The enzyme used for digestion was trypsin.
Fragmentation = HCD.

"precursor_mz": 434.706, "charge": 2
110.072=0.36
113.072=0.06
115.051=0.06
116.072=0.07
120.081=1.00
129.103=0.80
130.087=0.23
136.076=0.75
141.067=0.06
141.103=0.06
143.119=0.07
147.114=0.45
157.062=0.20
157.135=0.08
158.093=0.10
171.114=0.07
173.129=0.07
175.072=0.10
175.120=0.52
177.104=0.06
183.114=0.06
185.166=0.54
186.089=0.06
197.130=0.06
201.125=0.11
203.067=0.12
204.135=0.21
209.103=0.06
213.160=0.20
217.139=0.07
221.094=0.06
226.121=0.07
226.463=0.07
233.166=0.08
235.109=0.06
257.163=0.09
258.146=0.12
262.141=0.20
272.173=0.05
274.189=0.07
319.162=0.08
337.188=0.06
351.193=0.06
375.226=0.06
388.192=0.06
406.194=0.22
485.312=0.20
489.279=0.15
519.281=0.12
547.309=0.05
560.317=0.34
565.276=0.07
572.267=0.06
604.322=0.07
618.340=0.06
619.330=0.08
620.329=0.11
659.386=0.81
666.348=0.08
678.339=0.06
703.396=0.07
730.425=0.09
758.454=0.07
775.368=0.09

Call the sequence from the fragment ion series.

Since the precursor at m/z 434.706 has charge 2+, its neutral mass is 867.397 Da.

The y ions, taken from the C-terminus, build up from water plus a proton (19.018):
y1 147.114: +128.096 = K
y2 204.135: +57.021 = G
y3 319.162: +115.027 = D
y4 406.194: +87.032 = S
y5 519.281: +113.087 = L/I
y6 666.348: +147.067 = F
Remaining mass between the last y ion and MH+: 202.06 = perhaps D + S (order unknown)

What the steps support is [gap 202.06]FLSDGK; they leave the rest open. Leu and Ile weigh the same, so both are written L.

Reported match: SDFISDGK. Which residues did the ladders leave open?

SD weighs 202.059, for the gap of 202.06.
Its calculated mass is 867.397 Da, and the precursor gives 867.397.

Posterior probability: 0.99
Matched peaks:
120.08 → F immonium
129.10 → y1-H2O
130.09 → y1-NH3
147.11 → y1
175.07 → a2
203.07 → b2
204.14 → y2
319.16 → y3
406.19 → y4
519.28 → y5
666.35 → y6